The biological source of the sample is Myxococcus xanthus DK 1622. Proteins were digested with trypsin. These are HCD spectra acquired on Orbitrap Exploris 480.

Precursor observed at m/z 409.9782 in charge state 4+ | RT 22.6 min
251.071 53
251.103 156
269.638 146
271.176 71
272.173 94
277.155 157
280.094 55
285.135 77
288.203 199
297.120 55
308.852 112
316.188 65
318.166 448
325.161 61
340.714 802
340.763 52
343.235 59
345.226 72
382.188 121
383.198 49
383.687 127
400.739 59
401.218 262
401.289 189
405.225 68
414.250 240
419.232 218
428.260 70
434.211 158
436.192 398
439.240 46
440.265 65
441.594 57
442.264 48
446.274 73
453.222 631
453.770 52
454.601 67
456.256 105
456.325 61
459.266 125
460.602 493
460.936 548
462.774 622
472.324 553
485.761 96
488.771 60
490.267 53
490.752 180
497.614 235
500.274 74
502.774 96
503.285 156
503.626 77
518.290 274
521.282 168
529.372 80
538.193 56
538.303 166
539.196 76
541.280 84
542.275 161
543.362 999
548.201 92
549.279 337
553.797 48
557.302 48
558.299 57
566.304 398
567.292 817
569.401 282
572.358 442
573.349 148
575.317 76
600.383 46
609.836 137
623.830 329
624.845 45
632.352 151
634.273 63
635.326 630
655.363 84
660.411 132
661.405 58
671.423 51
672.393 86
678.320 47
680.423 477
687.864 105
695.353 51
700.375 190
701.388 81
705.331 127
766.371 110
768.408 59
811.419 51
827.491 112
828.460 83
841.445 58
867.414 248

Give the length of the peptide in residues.
Length: 14 residues.

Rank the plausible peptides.
1. EQGRLEPFHAALLR (confidence 0.99)

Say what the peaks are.
y2	288.203
y3	401.289
y4	472.324
y5	543.362
y6	680.423
y6 2+	340.714
y7	827.491
y7 2+	414.250
y8 2+	462.774
y8 3+	308.852
y11 3+	441.594
y12 3+	460.602
y13 3+	503.285
y2-NH3	271.176
y9-H2O 2+	518.290
b3-H2O	297.120
b4-H2O	453.222
b5-H2O	566.304
b5-NH3	567.292
b6-H2O	695.353
int FH	285.135
int PFH	382.188
int GRLE	456.256
y12 3+ 13C	460.936

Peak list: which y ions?
y2, y3, y4, y5, y6, y7, y8, y11, y12 and y13.